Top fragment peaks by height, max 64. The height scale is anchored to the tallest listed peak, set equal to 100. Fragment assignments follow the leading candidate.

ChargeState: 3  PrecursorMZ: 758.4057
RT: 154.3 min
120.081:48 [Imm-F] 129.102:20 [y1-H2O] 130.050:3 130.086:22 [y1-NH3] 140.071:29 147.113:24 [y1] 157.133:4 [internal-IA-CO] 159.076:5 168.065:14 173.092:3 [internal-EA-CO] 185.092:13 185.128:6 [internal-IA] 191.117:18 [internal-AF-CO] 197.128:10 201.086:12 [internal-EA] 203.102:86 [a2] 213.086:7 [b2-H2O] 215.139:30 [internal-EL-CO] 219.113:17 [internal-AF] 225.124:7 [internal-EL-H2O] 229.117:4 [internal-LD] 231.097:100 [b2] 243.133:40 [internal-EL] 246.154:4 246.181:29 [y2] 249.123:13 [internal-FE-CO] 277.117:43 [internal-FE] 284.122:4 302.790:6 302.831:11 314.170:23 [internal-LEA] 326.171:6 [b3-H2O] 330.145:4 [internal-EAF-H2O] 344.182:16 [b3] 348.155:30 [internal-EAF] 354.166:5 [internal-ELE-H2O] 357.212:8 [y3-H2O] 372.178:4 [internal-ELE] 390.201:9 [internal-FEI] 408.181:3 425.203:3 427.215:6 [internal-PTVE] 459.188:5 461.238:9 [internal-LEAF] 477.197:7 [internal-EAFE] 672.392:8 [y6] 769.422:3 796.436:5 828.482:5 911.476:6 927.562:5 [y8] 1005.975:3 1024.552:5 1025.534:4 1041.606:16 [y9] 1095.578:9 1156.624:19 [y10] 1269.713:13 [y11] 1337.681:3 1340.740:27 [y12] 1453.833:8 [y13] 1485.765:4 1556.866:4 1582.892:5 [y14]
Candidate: TELEAFEIALDNVRPTVEVK (very strong)
Calculated mass: 2272.1951 Da
Error: +0.1 ppm
Intensity explained: 82%
Protein match: Small ribosomal subunit protein uS7 (rpsG, B4EYV8)
Position in protein: 57-76
Protein's organism: Proteus mirabilis
Precursor neutral mass: 2272.195 Da
Residues whose order the peaks leave open: T1-E2, E4-F6, V13-R14, P15-E18

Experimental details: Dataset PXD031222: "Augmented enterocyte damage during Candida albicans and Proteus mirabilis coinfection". Species in the dataset: Candida albicans and Proteus mirabilis HI4320. Experimental condition: strain: HI4320; medium: KBM cell culture medium; treatment: none (unconditioned medium); time: 5 h. The protease here was trypsin. Mass spectrometer used: Q Exactive HF.